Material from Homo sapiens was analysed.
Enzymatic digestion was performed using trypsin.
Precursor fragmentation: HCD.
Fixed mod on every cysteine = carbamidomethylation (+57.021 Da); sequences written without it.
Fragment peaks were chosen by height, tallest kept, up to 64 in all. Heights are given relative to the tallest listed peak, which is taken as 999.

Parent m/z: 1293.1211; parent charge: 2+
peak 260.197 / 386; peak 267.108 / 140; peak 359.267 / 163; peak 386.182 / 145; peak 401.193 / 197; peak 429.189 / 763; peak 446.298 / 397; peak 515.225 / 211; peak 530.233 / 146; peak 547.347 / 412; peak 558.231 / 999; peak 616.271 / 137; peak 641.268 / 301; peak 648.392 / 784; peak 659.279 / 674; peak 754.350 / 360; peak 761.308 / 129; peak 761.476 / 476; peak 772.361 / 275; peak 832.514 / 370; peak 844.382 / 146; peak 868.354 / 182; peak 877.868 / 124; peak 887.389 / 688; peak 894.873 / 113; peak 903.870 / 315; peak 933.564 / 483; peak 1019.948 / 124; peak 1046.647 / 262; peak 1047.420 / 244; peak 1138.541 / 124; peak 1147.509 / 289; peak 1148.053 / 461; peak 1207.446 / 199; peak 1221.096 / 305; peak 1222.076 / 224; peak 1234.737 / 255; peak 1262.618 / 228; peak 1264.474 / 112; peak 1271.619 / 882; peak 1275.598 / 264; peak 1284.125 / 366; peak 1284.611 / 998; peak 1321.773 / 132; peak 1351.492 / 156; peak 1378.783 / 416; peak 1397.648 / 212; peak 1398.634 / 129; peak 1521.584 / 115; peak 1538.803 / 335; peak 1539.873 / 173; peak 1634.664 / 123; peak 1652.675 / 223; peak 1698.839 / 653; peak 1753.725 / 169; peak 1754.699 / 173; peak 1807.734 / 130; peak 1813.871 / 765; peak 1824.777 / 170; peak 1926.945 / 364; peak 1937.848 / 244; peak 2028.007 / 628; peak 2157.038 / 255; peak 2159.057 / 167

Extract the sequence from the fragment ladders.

Precursor at m/z 1293.1211 and 2+, hence neutral mass 2584.228 Da.

y series, C-terminal end first, starting from the mass of water plus a proton (19.018):
y2 260.197: +241.179 = tentatively K + L/I, order unknown
y3 359.267: +99.070 = V
y4 446.298: +87.031 = S
y5 547.347: +101.049 = T
y6 648.392: +101.045 = T
y7 761.476: +113.084 = L/I
y8 832.514: +71.038 = A
y9 933.564: +101.050 = T
y10 1046.647: +113.083 = L/I
y12 1234.737: +188.090 = tentatively S + T, order unknown
y13 1321.773: +87.036 = S
y14 1378.783: +57.010 = G
y15 1538.803: +160.020 = C(+57.02)
y16 1698.839: +160.036 = C(+57.02)
y17 1813.871: +115.032 = D
y18 1926.945: +113.074 = L/I
y19 2028.007: +101.062 = T
y20 2157.038: +129.031 = E
Subtract the last y ion from the whole peptide (MH+): 428.20 = an unread stretch

We read the b series from the N-terminus, starting from a proton (1.007):
b(n) 429.189: +428.182 = an unread stretch
b(n) 558.231: +129.042 = E
b(n) 659.279: +101.048 = T
b(n) 772.361: +113.082 = L/I
b(n) 887.389: +115.028 = D
b(n) 1047.420: +160.031 = C(+57.02)
b(n) 1207.446: +160.026 = C(+57.02)
b(n) 1264.474: +57.028 = G
b(n) 1351.492: +87.018 = S
b(n) 1652.675: +301.183 = an unread stretch
b(n) 1753.725: +101.050 = T
b(n) 1824.777: +71.052 = A
b(n) 1937.848: +113.071 = L/I

These steps get as far as [428.182]ETLDCCGS[188.090]LTALTTSV[241.179], leaving the gaps open. Read L as L or I.

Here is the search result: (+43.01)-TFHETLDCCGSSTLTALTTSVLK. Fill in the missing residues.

428.182 Da is (+43.01)-TFH, whose residues add up to 428.181.
188.090 Da is ST, whose residues add up to 188.080.
241.179 Da is LK, whose residues add up to 241.179.
The peptide's calculated mass is 2584.215 Da.

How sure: almost certain, 99%
Assignments:
m/z 558.23: b4
m/z 1284.61: parent-NH3²⁺
m/z 648.39: y6
m/z 1813.87: y17
m/z 429.19: b3
m/z 887.39: b7
m/z 659.28: b5
m/z 1698.84: y16
m/z 2028.01: y19
m/z 933.56: y9
m/z 761.48: y7
m/z 1378.78: y14
m/z 547.35: y5
m/z 446.30: y4
m/z 260.20: y2
m/z 832.51: y8
m/z 1284.13: parent-H2O²⁺
m/z 1926.95: y18
m/z 754.35: b6-H2O
m/z 1538.80: y15
m/z 903.87: b16-H2O²⁺
m/z 1221.10: y22²⁺
m/z 641.27: b5-H2O
m/z 772.36: b6
m/z 1046.65: y10
m/z 1234.74: y12
m/z 2157.04: y20
m/z 1047.42: b8
m/z 1937.85: b17
m/z 1652.68: b14
m/z 515.23: FHET internal
m/z 1207.45: b9
m/z 401.19: a3
m/z 868.35: b15-H2O²⁺
m/z 1824.78: b16
m/z 1753.73: b15
m/z 359.27: y3
m/z 1351.49: b11
m/z 530.23: a4
m/z 267.11: HE internal
m/z 1321.77: y13
m/z 1138.54: y21-H2O²⁺
m/z 1019.95: b18²⁺
m/z 1634.66: b14-H2O
m/z 1521.58: b13-H2O
m/z 1264.47: b10